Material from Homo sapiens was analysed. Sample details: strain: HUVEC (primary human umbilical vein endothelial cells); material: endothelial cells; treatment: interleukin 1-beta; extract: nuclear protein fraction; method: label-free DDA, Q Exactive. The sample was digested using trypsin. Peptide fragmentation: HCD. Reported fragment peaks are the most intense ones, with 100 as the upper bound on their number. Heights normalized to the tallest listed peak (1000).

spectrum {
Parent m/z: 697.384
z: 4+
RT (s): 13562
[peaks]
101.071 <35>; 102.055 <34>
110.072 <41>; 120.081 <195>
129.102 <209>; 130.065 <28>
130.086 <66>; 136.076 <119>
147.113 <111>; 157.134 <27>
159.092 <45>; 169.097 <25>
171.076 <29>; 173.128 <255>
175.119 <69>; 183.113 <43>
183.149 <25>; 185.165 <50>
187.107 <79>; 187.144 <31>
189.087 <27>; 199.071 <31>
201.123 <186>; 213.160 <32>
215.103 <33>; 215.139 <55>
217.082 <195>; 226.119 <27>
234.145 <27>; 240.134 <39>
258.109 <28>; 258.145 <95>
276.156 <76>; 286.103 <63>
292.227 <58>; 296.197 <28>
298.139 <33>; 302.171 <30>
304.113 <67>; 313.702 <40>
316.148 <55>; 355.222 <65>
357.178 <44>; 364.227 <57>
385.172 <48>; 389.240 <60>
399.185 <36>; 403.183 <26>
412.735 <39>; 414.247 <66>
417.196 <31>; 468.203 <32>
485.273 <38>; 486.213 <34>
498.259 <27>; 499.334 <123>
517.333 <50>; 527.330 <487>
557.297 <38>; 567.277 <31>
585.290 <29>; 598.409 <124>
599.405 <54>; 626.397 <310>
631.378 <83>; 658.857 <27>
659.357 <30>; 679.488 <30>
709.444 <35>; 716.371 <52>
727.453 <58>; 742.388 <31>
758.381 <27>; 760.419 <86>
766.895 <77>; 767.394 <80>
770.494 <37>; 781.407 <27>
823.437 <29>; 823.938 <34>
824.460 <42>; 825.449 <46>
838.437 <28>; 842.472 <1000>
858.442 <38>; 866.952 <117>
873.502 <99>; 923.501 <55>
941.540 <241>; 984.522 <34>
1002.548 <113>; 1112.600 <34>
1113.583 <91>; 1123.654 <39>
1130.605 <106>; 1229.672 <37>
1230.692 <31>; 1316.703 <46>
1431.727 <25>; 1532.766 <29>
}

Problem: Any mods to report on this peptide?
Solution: No modification to report.

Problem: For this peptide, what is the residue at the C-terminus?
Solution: Lysine (K).

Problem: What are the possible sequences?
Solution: RISGLVTDVISLTDSVQELENKIEK (almost certain, 99%)

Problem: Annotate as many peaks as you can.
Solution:
imm(Q): 101.071
imm(E): 102.055
y1-H2O+: 129.102
y1-NH3+: 130.086
y1+: 147.113
int(SV-H2O): 169.097
int(IS-CO): 173.128
int(IS-H2O): 183.113
int(LV-CO): 185.165
int(SV): 187.107
int(LT-CO): 187.144
int(TD-CO): 189.087
int(TD-H2O): 199.071
int(IS): 201.123
int(LV): 213.160
int(DV): 215.103
int(LT): 215.139
int(TD): 217.082
int(QE): 258.109
y2-H2O+: 258.145
y2+: 276.156
int(TDS-H2O): 286.103
int(VTD-H2O): 298.139
int(SLT): 302.171
int(TDS): 304.113
b6++: 313.702
int(VTD): 316.148
b7-H2O++: 355.222
int(VQE): 357.178
b7++: 364.227
y3+: 389.240
int(TDSV): 403.183
b8-H2O++: 412.735
b4+: 414.247
int(SLTD): 417.196
int(LENK): 485.273
a5+: 499.334
y4+: 517.333
b5+: 527.330
y9-NH3++: 557.297
b6+: 626.397
y5+: 631.378
y11++: 658.857
y11++ M+1: 659.357
y12++: 716.371
b7+: 727.453
y13-NH3++: 758.381
y6+: 760.419
y13++: 766.895
y13++ M+1: 767.394
y14++: 823.437
y14++ M+1: 823.938
b8-H2O+: 824.460
b8-NH3+: 825.449
b8+: 842.472
y15-NH3++: 858.442
y15++: 866.952
y7+: 873.502
y16++: 923.501
b9+: 941.540
y8+: 1002.548
y9-H2O+: 1112.600
y9-NH3+: 1113.583
b11-H2O+: 1123.654
y9+: 1130.605
y10+: 1229.672
y11+: 1316.703
y12+: 1431.727
y13+: 1532.766

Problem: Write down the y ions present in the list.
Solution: y1, y2, y3, y4, y5, y6, y7, y8, y9, y10, y11, y12, y13, y14, y15 and y16.